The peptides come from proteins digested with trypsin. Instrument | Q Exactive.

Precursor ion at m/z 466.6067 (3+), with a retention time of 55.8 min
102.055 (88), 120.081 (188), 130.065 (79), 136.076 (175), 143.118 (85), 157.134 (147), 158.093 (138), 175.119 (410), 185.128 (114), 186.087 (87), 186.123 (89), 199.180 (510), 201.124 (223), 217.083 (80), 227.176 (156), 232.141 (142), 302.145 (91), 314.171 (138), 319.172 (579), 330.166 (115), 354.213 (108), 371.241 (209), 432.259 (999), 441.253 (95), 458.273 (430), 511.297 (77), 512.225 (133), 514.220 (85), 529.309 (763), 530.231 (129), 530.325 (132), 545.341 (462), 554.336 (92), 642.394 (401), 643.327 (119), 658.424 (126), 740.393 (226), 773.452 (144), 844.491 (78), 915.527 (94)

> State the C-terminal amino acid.
R (arginine).

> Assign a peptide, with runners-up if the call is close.
LIGAGAAADLLLSGR, probability 99%

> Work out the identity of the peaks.
432.26 y4 | 319.17 y3 | 199.18 a2 | 545.34 y5 | 175.12 y1 | 740.39 b9 | 227.18 b2 | 773.45 y7 | 232.14 y2 | 158.09 y1-NH3 | 658.42 y6 | 915.53 y9 | 554.34 b7 | 302.15 y3-NH3 | 186.09 int GAG | 844.49 y8
Probable second peptide in the scan: ISELEAILASPVR, 3+, precursor 466.61. Ions: 201.12 b2 | 330.17 b3 | 371.24 y3 | 458.27 y4 | 529.31 y5 | 642.39 y6 | 643.33 b6